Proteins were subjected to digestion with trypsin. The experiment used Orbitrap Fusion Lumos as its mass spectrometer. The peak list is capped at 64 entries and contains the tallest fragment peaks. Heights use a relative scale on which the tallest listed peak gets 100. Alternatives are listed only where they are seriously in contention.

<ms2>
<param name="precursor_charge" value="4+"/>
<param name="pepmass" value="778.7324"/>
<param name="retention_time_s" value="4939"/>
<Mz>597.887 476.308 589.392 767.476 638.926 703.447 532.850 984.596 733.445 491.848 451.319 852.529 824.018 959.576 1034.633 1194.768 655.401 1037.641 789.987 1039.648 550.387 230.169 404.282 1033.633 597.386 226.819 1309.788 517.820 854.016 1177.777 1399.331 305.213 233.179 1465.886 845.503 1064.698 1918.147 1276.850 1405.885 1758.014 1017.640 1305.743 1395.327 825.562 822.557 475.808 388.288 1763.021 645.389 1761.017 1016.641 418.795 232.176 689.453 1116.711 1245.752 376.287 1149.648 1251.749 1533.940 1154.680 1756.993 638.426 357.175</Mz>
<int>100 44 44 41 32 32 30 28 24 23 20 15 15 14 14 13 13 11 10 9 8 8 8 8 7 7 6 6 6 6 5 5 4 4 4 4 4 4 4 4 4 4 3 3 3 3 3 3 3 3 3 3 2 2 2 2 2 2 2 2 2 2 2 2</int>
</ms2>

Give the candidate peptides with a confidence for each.
(+304.21)-VK(+304.21)DIIVEQLGVDPDK(+304.21)VK(+304.21)
Estimated confidence: 99%

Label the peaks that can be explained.
305.21  whole tag
357.18  int(VEQ)
376.29  a1
404.28  b1
418.80  b2 2+
451.32  y1
476.31  b3 2+
491.85  y3 2+
532.85  b4 2+
550.39  y2
589.39  b5 2+
597.89  y5 2+
638.93  b6 2+
645.39  int(PDK(+304.21))
655.40  y6 2+
703.45  b7 2+
733.45  y8 2+
767.48  b8 2+
789.99  y9 2+
824.02  b9 2+
845.50  y10-NH3 2+
852.53  b10 2+
854.02  y10 2+
959.58  b12 2+
1064.70  b4
1177.78  b5
1194.77  y5
1276.85  b6
1309.79  y6
1405.89  b7
1465.89  y8
1533.94  b8
1918.15  b12

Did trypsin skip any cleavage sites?
2, namely after K2 and K15.

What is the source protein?
Acyl carrier protein (acpP, Q6MLJ8), residues 7 to 23.